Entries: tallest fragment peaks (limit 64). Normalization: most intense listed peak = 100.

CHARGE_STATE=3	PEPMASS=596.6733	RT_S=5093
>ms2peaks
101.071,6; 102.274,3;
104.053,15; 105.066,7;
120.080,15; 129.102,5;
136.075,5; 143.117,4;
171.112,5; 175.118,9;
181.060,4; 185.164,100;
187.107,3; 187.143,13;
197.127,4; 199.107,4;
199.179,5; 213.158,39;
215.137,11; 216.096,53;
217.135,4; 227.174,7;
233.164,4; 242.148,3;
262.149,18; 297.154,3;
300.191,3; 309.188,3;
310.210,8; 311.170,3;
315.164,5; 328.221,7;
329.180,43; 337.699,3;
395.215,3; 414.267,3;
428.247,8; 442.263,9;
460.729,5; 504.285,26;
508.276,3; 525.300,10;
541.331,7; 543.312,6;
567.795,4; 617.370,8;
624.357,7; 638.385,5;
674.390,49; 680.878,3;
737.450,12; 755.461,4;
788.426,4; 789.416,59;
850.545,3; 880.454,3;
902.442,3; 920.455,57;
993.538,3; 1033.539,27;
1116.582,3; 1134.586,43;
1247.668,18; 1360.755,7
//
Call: IVSQLLTLMDGLK(gg)SR
How sure: 99%
Alternatives: n/a
Precursor mass error: +0.3 ppm; Matched intensity: 89%; Bond coverage: 13 of 14; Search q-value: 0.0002; Order not shown by the fragments: I1-V2
Matched peaks:
ion	m/z
y1	175.118
y2	262.149
y3	504.285
y4	617.370
y4^2	309.188
y5	674.390
y5^2	337.699
y6	789.416
y6^2	395.215
y7	920.455
y7^2	460.729
y8	1033.539
y9	1134.586
y9^2	567.795
y10	1247.668
y11	1360.755
y11^2	680.878
y13^2	788.426
b2	213.158
b3	300.191
b4	428.247
b5	541.331
b7	755.461
y7-H2O	902.442
y9-H2O	1116.582
b7-H2O	737.450
a2	185.164
int(GL-CO)	143.117
int(GL)	171.112
int(VS)	187.107
int(LT-CO)	187.143
int(LT-H2O)	197.127
int(LL-CO)	199.179
int(LT)	215.137
int(SQ)	216.096
int(LL)	227.174
int(QL)	242.148
int(VSQ-H2O)	297.154
int(LLT-H2O)	310.210
int(SQL-H2O)	311.170
int(VSQ)	315.164
int(LLT)	328.221
int(SQL)	329.180
int(SQLL)	442.263
immonium Q	101.071
immonium M	104.053

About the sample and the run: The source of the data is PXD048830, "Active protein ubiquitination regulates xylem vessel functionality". organism=Arabidopsis thaliana. Recorded for this sample: material: seedling; treatment: dexamethasone (DEX); dose: 10 uM; time: 6 h; medium: Murashige and Skoog medium; extract: ubiquitin remnant (K-ε-GG) peptide immunoprecipitation. Peptides were generated by digestion with trypsin. Which instrument and fragmentation? Q Exactive Plus and HCD.